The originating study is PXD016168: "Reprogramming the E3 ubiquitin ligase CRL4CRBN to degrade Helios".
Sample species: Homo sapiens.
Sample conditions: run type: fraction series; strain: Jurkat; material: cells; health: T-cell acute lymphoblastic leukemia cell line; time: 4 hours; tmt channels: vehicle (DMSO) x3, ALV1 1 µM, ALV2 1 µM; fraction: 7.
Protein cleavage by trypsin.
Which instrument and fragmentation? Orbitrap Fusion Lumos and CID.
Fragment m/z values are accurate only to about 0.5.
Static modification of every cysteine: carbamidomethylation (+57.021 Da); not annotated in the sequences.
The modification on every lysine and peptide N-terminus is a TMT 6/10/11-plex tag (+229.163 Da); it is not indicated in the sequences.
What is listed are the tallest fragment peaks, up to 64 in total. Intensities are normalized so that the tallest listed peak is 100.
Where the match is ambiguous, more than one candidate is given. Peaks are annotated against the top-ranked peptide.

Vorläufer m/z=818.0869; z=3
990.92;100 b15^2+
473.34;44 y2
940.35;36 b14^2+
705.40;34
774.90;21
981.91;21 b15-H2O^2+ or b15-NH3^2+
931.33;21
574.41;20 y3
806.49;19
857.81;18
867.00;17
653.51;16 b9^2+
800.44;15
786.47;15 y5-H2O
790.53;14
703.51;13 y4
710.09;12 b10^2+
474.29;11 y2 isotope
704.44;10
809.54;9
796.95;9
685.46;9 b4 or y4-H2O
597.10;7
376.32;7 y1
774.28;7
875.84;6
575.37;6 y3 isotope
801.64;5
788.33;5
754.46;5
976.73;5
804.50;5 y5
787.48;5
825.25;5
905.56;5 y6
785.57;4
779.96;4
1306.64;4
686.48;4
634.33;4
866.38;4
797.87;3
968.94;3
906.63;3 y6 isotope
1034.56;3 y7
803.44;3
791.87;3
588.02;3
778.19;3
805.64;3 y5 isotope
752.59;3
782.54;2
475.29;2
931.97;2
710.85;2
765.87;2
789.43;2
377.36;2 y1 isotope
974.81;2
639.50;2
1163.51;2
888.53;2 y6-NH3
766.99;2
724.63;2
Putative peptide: HCASQYSELLETTETPK (firm, 99%)
Mods: only the fixed ones; Monoisotopic mass: 2451.2357 Da; Mass error: +1.3 ppm; Bond coverage: 8 of 16; Protein: Bromodomain-containing protein 8 (BRD8, Q9H0E9); Position in protein: 63-79; Order not shown by the fragments: H1-L9